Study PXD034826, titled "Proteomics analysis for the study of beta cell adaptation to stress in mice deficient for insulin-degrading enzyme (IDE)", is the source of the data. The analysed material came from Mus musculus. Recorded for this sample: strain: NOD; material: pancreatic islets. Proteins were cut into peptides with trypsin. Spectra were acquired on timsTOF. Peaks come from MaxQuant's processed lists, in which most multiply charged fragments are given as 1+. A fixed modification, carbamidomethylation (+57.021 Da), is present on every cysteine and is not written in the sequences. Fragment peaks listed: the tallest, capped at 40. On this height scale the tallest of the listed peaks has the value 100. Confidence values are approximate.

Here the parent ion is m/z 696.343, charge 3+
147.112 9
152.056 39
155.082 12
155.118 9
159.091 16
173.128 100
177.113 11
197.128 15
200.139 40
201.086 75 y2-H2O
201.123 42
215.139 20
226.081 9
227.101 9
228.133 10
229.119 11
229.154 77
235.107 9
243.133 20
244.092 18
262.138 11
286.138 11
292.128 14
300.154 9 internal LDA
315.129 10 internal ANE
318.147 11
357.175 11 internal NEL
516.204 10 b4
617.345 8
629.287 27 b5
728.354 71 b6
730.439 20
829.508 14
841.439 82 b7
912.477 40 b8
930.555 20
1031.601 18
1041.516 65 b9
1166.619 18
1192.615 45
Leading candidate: DREDIVIAELDATANELEA
Estimated probability: 90%
Alternatives: none found
Mods: none
Monoisotopic mass: 2086.0066 Da
Matched intensity: 37%
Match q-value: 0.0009
From protein: Protein disulfide-isomerase A2 (Pdia2, D3Z6P0)
Species: Mus musculus